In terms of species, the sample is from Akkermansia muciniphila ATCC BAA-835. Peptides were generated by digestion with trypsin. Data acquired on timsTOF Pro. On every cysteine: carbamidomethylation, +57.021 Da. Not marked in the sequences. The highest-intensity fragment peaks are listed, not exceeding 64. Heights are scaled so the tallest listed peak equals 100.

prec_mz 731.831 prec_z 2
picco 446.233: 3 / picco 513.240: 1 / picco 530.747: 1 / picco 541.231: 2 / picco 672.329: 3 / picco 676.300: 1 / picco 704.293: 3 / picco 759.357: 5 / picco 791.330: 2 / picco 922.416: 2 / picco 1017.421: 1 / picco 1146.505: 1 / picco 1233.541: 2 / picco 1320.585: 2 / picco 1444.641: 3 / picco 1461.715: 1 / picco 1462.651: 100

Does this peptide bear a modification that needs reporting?
No reportable modification.

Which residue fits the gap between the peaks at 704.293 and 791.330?
Observed difference: 87.037. Matching residue: serine (S). Residue mass: 87.032.

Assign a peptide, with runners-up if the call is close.
AASSSHYSPEPSSR - 0.99

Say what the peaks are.
446.233 y4
672.329 y6
759.357 y7
922.416 y8
1146.505 y10
1233.541 y11
1320.585 y12
541.231 b6
704.293 b7
791.330 b8
1017.421 b10
513.240 a6
676.300 a7
1462.651 prec

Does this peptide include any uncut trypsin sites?
No.

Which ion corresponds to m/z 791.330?
m/z 791.330 is assigned as b8, that is, the first 8 residues (AASSSHYS), charge 1+.

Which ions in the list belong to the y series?
y4, y6, y7, y8, y10, y11 and y12.

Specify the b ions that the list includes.
b6, b7, b8 and b10.